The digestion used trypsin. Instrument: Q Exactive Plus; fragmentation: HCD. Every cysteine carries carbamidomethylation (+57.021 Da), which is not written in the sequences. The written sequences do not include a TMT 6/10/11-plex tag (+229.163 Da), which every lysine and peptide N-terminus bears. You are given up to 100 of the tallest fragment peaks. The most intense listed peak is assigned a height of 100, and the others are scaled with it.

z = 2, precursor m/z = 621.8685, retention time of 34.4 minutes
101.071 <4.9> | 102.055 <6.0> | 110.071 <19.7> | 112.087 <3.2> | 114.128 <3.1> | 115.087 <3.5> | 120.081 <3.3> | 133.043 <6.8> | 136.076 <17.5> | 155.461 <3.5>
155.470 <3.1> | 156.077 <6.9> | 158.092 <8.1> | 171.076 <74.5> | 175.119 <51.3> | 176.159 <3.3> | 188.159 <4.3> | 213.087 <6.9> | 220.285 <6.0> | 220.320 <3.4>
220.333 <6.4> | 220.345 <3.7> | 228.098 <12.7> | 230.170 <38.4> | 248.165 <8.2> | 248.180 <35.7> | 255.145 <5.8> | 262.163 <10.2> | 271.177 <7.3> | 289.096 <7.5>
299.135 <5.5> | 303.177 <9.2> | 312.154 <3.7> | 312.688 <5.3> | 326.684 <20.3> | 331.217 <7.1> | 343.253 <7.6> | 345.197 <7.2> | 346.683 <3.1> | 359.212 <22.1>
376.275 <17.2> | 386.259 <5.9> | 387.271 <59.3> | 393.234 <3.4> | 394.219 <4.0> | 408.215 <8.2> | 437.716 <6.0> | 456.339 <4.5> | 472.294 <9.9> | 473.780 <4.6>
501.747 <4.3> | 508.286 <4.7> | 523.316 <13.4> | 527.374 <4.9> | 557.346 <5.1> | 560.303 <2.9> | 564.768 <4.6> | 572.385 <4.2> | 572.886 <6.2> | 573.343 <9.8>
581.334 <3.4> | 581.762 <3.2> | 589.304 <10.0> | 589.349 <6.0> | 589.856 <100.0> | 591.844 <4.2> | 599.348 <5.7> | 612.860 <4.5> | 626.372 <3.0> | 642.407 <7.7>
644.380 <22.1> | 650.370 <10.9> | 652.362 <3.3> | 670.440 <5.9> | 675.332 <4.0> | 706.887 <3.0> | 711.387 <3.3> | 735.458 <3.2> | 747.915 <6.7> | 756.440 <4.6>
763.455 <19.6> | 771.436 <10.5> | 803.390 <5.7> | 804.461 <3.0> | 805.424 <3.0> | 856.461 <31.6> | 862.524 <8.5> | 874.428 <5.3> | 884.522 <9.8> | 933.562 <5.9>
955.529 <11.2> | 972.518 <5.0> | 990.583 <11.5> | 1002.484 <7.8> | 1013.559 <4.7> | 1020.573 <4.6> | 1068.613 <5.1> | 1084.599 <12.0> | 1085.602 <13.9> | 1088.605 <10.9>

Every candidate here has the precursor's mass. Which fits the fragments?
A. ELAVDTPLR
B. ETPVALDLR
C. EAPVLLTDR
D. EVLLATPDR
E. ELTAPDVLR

ELTAPDVLR, option E. Looking at matched b and y ions, we get 8 for A, 5 for B, 5 for C, 5 for D and 12 for E.

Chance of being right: 0.99
Fragment matches:
175.119	y1
387.271	y3
599.348	y5
771.436	y7
884.522	y8
359.212	b1
472.294	b2
573.343	b3
644.380	b4
856.461	b6
955.529	b7
1068.613	b8
158.092	y1-NH3
271.177	y2-NH3
581.334	y5-H2O
626.372	b4-H2O
331.217	a1
612.860	parent-H2O^2
312.154	int PDV
102.055	immonium E
112.087	immonium R-NH3
230.170	tag ion